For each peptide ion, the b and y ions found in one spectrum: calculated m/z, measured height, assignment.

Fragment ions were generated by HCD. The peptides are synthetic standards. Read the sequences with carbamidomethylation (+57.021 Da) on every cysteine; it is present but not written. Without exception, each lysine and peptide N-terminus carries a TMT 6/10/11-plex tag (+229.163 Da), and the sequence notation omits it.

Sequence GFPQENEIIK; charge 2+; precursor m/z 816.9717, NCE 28
287.192: 20% (b(1))
376.276: 64% (y(1))
434.260: 100% (b(2))
489.360: 31% (y(2))
600.345: 12% (y(8)(2+))
602.444: 22% (y(3))
659.371: 11% (b(4))
673.880: 9% (y(9)(2+))
731.486: 6% (y(4))
788.414: 17% (b(5))
845.529: 19% (y(5))
902.457: 6% (b(6))
974.572: 7% (y(6))
1031.500: 18% (b(7))
1102.631: 3% (y(7))
1144.584: 20% (b(8))
1199.683: 54% (y(8))
1257.668: 18% (b(9))
1346.752: 4% (y(9))

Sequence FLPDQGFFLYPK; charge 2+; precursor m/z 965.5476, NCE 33
376.276: 8% (y(1))
377.239: 47% (b(1))
473.328: 100% (y(2))
490.323: 58% (b(2))
636.392: 24% (y(3))
702.402: 23% (b(4))
720.890: 2% (y(10)(2+))
749.476: 7% (y(4))
777.432: 3% (y(11)(2+))
830.461: 5% (b(5))
887.482: 7% (b(6))
896.544: 6% (y(5))
1034.551: 8% (b(7))
1043.613: 2% (y(6))
1100.634: 4% (y(7))
1181.619: 8% (b(8))
1228.693: 6% (y(8))
1294.703: 10% (b(9))
1440.772: 11% (y(10))
1457.767: 8% (b(10))
1553.857: 2% (y(11))

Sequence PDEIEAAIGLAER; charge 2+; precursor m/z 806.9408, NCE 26
175.119: 45% (y(1))
375.199: 6% (y(3))
442.250: 100% (b(2))
545.304: 13% (y(5))
571.292: 27% (b(3))
684.377: 15% (b(4))
729.425: 7% (y(7))
800.462: 28% (y(8))
813.419: 37% (b(5))
884.456: 11% (b(6))
929.505: 12% (y(9))
1042.589: 15% (y(10))
1068.578: 17% (b(8))
1125.599: 6% (b(9))
1171.632: 46% (y(11))
1238.683: 7% (b(10))
1438.763: 9% (b(12))

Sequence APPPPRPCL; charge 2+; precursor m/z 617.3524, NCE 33
132.102: 1% (y(1))
301.207: 100% (b(1))
370.200: 5% (y(6)(2+))
389.185: 10% (y(3))
398.260: 9% (b(2))
418.726: 10% (y(7)(2+))
423.263: 13% (b(6)(2+))
467.252: 26% (y(8)(2+))
551.805: 4% (b(8)(2+))
642.339: 2% (y(5))
739.392: 10% (y(6))
836.445: 13% (y(7))
933.497: 77% (y(8))

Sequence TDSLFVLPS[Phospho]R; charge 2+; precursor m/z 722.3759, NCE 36
175.119: 22% (y(1))
331.218: 21% (b(1))
446.245: 57% (b(2))
533.277: 27% (b(3))
646.361: 67% (b(4))
793.429: 100% (b(5))
892.498: 56% (b(6))
1005.582: 20% (b(7))